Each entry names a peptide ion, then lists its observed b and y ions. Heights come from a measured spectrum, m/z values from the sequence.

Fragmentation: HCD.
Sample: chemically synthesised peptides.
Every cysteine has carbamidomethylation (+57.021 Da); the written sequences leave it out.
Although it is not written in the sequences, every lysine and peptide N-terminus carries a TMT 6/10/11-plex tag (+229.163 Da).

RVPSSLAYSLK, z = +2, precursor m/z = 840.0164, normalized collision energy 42
376.276 <86> y1
386.271 <100> b1
470.793 <6> b7²⁺
485.340 <13> b2
489.360 <22> y2
576.392 <28> y3
739.455 <45> y4
810.492 <15> y5
869.541 <6> b6
940.578 <8> b7
1190.673 <5> b9
1194.693 <21> y9
1303.757 <7> b10

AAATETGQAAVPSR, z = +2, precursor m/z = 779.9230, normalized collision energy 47
175.119 <76> y1
262.151 <6> y2
301.207 <100> b1
359.204 <65> y3
364.706 <4> y7²⁺
372.244 <74> b2
393.217 <2> y8²⁺
443.282 <48> b3
458.272 <11> y4
529.309 <10> y5
544.329 <28> b4
600.346 <7> y6
673.372 <44> b5
728.405 <3> y7
774.419 <14> b6
785.426 <6> y8
831.441 <13> b7
886.474 <10> y9
959.500 <14> b8
1015.517 <3> y10
1030.537 <8> b9
1101.574 <2> b10
1116.564 <3> y11
1187.601 <3> y12
1258.639 <3> y13

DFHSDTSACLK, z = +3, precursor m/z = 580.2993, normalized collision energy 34
315.166 <32> b3²⁺
325.199 <12> y3²⁺
345.197 <22> b1
358.682 <26> b4²⁺
376.276 <98> y1
416.195 <100> b5²⁺
466.719 <39> b6²⁺
489.360 <75> y2
510.235 <36> b7²⁺
545.754 <17> b8²⁺
624.316 <2> y9²⁺
625.769 <12> b9²⁺
629.324 <25> b3
649.390 <88> y3
697.850 <2> y10²⁺
716.357 <6> b4
720.428 <46> y4
807.460 <30> y5
831.383 <11> b5
908.507 <11> y6
932.431 <2> b6
1019.463 <3> b7
1023.534 <6> y7
1090.500 <4> b8
1110.566 <5> y8

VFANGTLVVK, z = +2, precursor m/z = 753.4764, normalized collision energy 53
329.239 <100> b1
376.276 <26> y1
475.344 <13> y2
476.307 <36> b2
547.344 <14> b3
574.413 <4> y3
661.387 <11> b4
718.409 <11> b5
819.456 <7> b6
932.540 <1> b7

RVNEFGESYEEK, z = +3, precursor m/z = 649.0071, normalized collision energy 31
300.195 <6> b3²⁺
364.716 <29> b4²⁺
376.276 <42> y1
399.216 <7> y4²⁺
438.250 <16> b5²⁺
442.732 <2> y5²⁺
466.761 <18> b6²⁺
505.318 <73> y2
531.282 <100> b7²⁺
574.799 <76> b8²⁺
634.361 <90> y3
656.330 <51> b9²⁺
720.852 <79> b10²⁺
728.425 <7> b4
785.373 <30> b11²⁺
797.424 <41> y4
875.494 <7> b5
884.456 <49> y5
932.515 <6> b6
1013.499 <6> y6
1061.558 <17> b7
1070.520 <13> y7
1148.590 <16> b8
1217.589 <10> y8
1311.653 <3> b9
1440.696 <2> b10

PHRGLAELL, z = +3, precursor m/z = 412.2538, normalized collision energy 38
132.102 <38> y1
245.186 <4> y2
310.695 <6> b3²⁺
339.206 <8> b4²⁺
395.748 <31> b5²⁺
431.266 <48> b6²⁺
464.282 <3> b2
495.788 <100> b7²⁺
552.330 <2> b8²⁺
620.383 <1> b3
677.404 <2> b4
790.489 <2> b5
861.526 <5> b6
990.568 <9> b7

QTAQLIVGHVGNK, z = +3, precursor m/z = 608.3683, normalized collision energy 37
274.174 <2> y3²⁺
358.229 <7> b1
376.276 <14> y1
392.237 <14> y5²⁺
420.748 <7> y6²⁺
459.276 <7> b2
470.282 <3> y7²⁺
490.319 <11> y2
530.314 <21> b3
547.340 <100> y3
589.348 <7> b9²⁺
638.882 <2> b10²⁺
646.409 <54> y4
658.372 <62> b4
733.438 <1> y12²⁺
771.456 <68> b5
783.467 <9> y5
840.489 <24> y6
884.540 <33> b6
939.557 <12> y7
983.609 <16> b7
1040.630 <26> b8
1052.641 <2> y8

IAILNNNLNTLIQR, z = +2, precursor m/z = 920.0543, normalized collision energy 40
175.119 <43> y1
303.178 <11> y2
343.254 <80> b1
414.291 <100> b2
416.262 <5> y3
527.375 <46> b3
630.393 <6> y5
640.460 <17> b4
744.436 <5> y6
754.502 <9> b5
857.520 <4> y7
868.545 <7> b6
982.588 <7> b7
1095.672 <2> b8
1199.649 <4> y10
1312.733 <4> y11